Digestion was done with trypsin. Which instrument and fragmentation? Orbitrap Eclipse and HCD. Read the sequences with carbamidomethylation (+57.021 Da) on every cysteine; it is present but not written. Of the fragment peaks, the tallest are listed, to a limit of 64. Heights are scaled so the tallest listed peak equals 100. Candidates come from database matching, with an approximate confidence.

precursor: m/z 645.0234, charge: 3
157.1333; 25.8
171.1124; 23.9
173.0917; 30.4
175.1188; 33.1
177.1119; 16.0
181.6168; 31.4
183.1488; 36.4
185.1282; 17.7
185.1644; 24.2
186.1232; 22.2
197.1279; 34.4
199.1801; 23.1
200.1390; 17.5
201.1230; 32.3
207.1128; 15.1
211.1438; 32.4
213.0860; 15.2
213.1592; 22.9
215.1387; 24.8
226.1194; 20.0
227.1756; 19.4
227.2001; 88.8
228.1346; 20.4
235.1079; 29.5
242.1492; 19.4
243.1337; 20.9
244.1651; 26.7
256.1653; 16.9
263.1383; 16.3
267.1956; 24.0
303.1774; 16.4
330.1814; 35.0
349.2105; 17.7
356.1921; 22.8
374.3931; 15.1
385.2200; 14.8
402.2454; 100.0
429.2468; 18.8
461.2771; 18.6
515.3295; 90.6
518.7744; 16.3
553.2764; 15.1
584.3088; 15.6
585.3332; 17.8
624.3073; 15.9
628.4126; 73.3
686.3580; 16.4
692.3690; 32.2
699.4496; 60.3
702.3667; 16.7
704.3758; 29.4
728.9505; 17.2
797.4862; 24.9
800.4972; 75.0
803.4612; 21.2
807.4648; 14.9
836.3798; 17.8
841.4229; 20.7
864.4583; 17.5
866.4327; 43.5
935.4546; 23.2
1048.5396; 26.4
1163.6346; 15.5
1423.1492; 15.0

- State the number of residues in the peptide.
  The peptide is 19 residues long.

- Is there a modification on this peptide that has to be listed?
  No, there is none to report.

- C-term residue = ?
  R, that is, arginine.

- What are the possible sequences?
  FSILGWSDGGITALIVAGR (confidence 99%)

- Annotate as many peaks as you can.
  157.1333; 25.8 none
171.1124; 23.9 none
173.0917; 30.4 none
175.1188; 33.1 y1
177.1119; 16.0 none
181.6168; 31.4 none
183.1488; 36.4 none
185.1282; 17.7 none
185.1644; 24.2 none
186.1232; 22.2 none
197.1279; 34.4 none
199.1801; 23.1 none
200.1390; 17.5 none
201.1230; 32.3 none
207.1128; 15.1 a2
211.1438; 32.4 none
213.0860; 15.2 none
213.1592; 22.9 none
215.1387; 24.8 none
226.1194; 20.0 none
227.1756; 19.4 none
227.2001; 88.8 none
228.1346; 20.4 internal GGI
235.1079; 29.5 b2
242.1492; 19.4 none
243.1337; 20.9 none
244.1651; 26.7 none
256.1653; 16.9 none
263.1383; 16.3 none
267.1956; 24.0 none
303.1774; 16.4 y3
330.1814; 35.0 b3-H2O
349.2105; 17.7 none
356.1921; 22.8 none
374.3931; 15.1 none
385.2200; 14.8 y4-NH3
402.2454; 100.0 y4
429.2468; 18.8 none
461.2771; 18.6 b4
515.3295; 90.6 y5
518.7744; 16.3 none
553.2764; 15.1 none
584.3088; 15.6 none
585.3332; 17.8 none
624.3073; 15.9 none
628.4126; 73.3 y6
686.3580; 16.4 none
692.3690; 32.2 none
699.4496; 60.3 y7
702.3667; 16.7 none
704.3758; 29.4 b6
728.9505; 17.2 none
797.4862; 24.9 none
800.4972; 75.0 y8
803.4612; 21.2 none
807.4648; 14.9 none
836.3798; 17.8 none
841.4229; 20.7 none
864.4583; 17.5 none
866.4327; 43.5 none
935.4546; 23.2 none
1048.5396; 26.4 none
1163.6346; 15.5 none
1423.1492; 15.0 none

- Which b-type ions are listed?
  b2, b4 and b6.

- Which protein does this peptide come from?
  SD22712p (CG5377, Q8MRU8), residues 117 to 135; the same sequence is also encoded elsewhere (other genes: 1).

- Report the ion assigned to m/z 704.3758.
  m/z 704.3758 is b6: the first 6 residues (FSILGW), charge 1+.

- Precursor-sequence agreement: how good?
  By calculation the m/z is 645.0229, which means an error of +0.8 ppm.